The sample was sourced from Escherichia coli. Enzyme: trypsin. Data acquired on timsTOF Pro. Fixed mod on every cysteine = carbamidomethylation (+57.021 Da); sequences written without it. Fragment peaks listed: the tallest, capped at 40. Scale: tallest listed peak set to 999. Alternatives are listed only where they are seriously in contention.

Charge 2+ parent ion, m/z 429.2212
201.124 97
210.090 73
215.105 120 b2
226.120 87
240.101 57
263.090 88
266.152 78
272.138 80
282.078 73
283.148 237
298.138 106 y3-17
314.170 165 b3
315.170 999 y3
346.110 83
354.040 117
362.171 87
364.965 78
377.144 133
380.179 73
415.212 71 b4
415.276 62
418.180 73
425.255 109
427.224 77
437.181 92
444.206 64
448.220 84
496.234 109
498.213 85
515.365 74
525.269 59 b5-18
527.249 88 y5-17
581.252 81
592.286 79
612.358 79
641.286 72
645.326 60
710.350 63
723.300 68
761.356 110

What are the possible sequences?
1) DVVTQPQA - secure